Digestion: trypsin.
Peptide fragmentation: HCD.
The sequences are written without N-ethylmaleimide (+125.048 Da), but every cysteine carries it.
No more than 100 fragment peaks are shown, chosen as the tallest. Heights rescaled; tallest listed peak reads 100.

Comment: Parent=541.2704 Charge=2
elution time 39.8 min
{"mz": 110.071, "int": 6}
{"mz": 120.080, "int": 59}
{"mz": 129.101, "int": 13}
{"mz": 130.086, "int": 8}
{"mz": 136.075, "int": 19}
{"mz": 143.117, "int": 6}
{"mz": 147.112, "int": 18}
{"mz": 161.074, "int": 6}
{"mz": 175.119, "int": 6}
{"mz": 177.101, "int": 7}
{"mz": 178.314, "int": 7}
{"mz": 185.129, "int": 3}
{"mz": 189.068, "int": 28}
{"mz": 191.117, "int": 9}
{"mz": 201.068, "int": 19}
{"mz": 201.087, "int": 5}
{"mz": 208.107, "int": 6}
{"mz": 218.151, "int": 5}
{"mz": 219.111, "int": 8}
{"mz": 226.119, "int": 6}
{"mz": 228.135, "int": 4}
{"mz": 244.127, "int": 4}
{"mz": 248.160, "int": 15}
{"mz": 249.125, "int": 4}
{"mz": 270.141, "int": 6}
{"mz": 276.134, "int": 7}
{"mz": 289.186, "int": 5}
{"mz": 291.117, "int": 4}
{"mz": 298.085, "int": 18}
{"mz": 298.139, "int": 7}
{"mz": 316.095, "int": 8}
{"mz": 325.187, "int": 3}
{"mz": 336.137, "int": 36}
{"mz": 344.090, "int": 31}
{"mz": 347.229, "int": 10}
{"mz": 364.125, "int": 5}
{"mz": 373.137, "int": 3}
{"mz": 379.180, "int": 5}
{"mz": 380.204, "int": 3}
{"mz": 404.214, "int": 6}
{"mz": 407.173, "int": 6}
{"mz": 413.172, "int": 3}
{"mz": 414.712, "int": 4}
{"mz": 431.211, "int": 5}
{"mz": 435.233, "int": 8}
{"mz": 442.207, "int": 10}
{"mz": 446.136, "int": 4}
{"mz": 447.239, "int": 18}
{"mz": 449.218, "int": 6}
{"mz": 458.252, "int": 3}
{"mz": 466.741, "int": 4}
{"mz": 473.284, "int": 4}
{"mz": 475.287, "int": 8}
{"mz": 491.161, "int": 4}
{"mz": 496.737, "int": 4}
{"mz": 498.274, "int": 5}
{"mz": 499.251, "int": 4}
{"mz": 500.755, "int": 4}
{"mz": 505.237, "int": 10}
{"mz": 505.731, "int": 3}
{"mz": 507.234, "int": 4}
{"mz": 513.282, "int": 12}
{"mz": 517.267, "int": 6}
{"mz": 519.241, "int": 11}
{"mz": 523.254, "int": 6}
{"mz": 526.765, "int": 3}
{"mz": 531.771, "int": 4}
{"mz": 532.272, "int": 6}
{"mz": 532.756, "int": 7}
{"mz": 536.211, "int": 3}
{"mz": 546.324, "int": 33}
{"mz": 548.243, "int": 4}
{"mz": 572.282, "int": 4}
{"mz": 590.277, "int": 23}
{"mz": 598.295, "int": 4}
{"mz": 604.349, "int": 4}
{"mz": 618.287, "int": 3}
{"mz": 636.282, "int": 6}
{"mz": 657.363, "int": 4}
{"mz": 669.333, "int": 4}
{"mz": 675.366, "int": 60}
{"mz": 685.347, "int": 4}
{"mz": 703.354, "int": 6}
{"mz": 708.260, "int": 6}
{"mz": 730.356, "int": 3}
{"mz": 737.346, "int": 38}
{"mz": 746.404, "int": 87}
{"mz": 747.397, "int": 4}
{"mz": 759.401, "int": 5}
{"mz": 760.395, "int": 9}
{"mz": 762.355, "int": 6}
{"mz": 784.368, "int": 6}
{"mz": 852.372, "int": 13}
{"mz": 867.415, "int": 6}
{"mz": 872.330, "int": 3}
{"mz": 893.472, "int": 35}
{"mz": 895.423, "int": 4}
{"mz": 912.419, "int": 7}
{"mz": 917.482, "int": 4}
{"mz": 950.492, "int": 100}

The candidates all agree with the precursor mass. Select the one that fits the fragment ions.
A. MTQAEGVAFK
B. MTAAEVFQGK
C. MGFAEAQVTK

Which one? C, MGFAEAQVTK. Ion matches (b and y): 2 for A, 2 for B and 14 for C.

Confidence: very high
Assigned peaks: 120.080 -> imm. F, 129.101 -> y1-H2O, 130.086 -> y1-NH3, 147.112 -> y1, 161.074 -> a2, 189.068 -> b2, 191.117 -> int. FA-CO, 201.087 -> int. AE, 219.111 -> int. FA, 228.135 -> int. QV, 248.160 -> y2, 276.134 -> int. GFA, 336.137 -> b3, 347.229 -> y3, 379.180 -> a4, 407.173 -> b4, 447.239 -> y8++, 466.741 -> y9-H2O++, 475.287 -> y4, 532.756 -> p-NH3++, 536.211 -> b5, 546.324 -> y5, 675.366 -> y6, 746.404 -> y7, 893.472 -> y8, 950.492 -> y9